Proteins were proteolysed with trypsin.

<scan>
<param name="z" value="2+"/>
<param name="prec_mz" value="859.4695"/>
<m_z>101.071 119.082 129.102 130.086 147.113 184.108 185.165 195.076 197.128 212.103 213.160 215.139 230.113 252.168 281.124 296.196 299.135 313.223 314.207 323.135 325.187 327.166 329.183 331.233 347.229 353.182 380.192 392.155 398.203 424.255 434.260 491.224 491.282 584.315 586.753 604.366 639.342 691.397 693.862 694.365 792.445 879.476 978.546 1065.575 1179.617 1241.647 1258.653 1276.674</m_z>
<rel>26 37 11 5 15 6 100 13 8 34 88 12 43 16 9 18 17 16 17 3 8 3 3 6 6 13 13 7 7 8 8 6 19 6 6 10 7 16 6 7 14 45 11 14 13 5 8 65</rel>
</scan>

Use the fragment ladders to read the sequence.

With a charge of 2+, the precursor at m/z 859.4695 amounts to 1716.924 Da as a neutral molecule.

y ladder, starting at 19.018 for water plus a proton, read from the C-terminus:
y1 147.113: +128.095 = K
y3 347.229: +200.116 = tentatively L/I + S, or T + V, order unknown
y4 434.260: +87.031 = S
y5 491.282: +57.022 = G
y6 604.366: +113.084 = L/I
y7 691.397: +87.031 = S
y8 792.445: +101.048 = T
y9 879.476: +87.031 = S
y10 978.546: +99.070 = V
y11 1065.575: +87.029 = S
y12 1179.617: +114.042 = N
y13 1276.674: +97.057 = P
Between the last y ion and the whole peptide (MH+): 441.26 = a gap, left open

Reading the b ions from the N-terminus, with a proton (1.007) as the start:
b2 213.160: +212.153 = tentatively L/I + V, order unknown
b3 314.207: +101.047 = T

Given the precursor mass, the b ion at 314.207 and the y ion at 1276.674 break bonds that are 128.06 apart: Q

Result: {212.153}TQPNSVSTSLGS{200.116}K, incomplete where a mass is shown. Mass does not tell L from I, so L stands for either.

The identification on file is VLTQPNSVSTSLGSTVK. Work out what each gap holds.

- VL: calculated 212.152, observed 212.153
- TV: calculated 200.116, observed 200.116
Total: 1716.926 Da calculated, 1716.924 Da from the precursor.

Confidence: 99%
Labelled peaks: 101.071 (imm(Q)); 129.102 (y1-H2O+); 130.086 (y1-NH3+); 147.113 (y1+); 184.108 (int PN-CO); 185.165 (a2+); 197.128 (int LT-H2O); 212.103 (int PN); 213.160 (b2+); 215.139 (int LT); 230.113 (int TQ); 281.124 (int PNS-H2O); 296.196 (b3-H2O+); 299.135 (int PNS); 314.207 (b3+); 327.166 (int TQP); 347.229 (y3+); 398.203 (int PNSV); 424.255 (b4-H2O+); 434.260 (y4+); 491.282 (y5+); 604.366 (y6+); 691.397 (y7+); 693.862 (y14-H2O++); 694.365 (y14-H2O++ iso1); 792.445 (y8+); 879.476 (y9+); 978.546 (y10+); 1065.575 (y11+); 1179.617 (y12+); 1258.653 (y13-H2O+); 1276.674 (y13+)